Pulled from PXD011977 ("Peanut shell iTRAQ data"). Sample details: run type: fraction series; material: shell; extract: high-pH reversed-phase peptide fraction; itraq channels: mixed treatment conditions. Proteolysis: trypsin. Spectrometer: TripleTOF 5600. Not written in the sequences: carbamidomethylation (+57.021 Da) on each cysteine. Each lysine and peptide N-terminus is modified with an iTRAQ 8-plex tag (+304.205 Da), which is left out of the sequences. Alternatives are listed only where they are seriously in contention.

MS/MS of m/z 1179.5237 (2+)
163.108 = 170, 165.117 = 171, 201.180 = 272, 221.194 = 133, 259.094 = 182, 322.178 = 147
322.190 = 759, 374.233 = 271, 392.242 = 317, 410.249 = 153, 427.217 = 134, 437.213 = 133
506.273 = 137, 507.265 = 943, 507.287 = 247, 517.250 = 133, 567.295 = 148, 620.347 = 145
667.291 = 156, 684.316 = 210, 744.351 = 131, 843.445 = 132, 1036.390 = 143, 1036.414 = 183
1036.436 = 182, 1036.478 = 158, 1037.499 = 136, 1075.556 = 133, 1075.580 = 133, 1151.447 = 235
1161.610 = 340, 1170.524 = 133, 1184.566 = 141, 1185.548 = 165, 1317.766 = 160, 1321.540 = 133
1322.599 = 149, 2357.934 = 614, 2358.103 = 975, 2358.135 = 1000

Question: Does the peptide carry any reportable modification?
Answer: Yes. The peptide carries the following: deamidation on N2.

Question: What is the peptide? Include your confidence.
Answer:
- SN[Deamidated]CIQEAVDEYCFDFR (confidence 99%)

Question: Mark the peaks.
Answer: {"322.190": "y2", "392.242": "b1", "437.213": "y3", "507.265": "b2", "667.291": "b3", "1036.414": "y7", "1037.499": "b6", "1151.447": "y8", "1170.524": "p-18^2", "1321.540": "y10", "1322.599": "b9"}

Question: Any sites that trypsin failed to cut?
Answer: None were missed.